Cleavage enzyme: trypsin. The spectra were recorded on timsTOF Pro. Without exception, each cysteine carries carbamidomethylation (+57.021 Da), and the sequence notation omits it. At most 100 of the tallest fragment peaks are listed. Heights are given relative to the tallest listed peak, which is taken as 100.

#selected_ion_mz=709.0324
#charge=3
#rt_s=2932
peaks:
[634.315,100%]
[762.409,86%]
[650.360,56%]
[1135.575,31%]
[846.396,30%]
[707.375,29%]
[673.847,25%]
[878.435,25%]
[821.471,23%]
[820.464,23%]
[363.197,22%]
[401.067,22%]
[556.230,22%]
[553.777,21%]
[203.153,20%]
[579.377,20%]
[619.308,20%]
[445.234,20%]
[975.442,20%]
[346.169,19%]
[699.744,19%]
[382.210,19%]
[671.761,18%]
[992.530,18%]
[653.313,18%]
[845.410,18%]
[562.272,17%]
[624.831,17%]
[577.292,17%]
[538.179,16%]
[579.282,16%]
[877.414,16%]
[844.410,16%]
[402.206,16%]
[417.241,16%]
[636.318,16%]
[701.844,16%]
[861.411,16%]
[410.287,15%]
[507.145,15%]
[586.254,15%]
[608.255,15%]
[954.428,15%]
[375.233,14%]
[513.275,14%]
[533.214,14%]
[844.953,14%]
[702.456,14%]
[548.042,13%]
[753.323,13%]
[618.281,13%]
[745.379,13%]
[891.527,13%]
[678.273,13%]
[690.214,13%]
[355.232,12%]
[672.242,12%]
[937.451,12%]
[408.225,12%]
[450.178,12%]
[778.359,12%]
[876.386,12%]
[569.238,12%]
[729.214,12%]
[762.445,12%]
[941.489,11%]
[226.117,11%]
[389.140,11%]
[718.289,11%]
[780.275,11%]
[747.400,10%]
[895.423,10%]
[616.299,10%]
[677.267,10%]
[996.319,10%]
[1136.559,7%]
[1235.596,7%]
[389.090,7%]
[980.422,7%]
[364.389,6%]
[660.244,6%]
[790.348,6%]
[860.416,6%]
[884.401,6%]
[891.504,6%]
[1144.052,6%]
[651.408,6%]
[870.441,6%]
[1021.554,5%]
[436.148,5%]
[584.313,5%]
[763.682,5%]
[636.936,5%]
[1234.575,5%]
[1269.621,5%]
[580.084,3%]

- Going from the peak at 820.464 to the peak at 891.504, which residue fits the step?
  Peak-to-peak difference 71.040; matches alanine (A), residue mass 71.037.

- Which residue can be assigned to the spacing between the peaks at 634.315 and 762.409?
  The gap comes to 128.094. The residue that fits is lysine (K), residue mass 128.095.

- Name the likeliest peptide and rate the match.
  ARPLPDGLAEDIDKGDVTSR, firm

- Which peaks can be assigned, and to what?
  y6 634.32
y7 762.41
b6 650.36
b11 1135.58
b7 707.38
b8 iso1 821.47
b8 820.46
y3 363.20
y4-17 445.23
y3-17 346.17
y12(2+) 653.31
b12(2+) 624.83
y5 577.29
y16(2+) 844.41
y7-17 745.38
y6-18 616.30
y8-17 860.42
b9 891.50
y11 1234.58

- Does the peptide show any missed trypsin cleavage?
  Cleavage was missed after K14, for a total of 1.

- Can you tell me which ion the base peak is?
  You are looking at y6 at m/z 634.315, which corresponds to the last 6 residues (GDVTSR), charge 1+.

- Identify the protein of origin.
  Elongation factor 2 (LOC109105659, A0A8C1XBA2, Cyprinus carpio), residues 606 to 625; it is shared, with other genes numbering 6.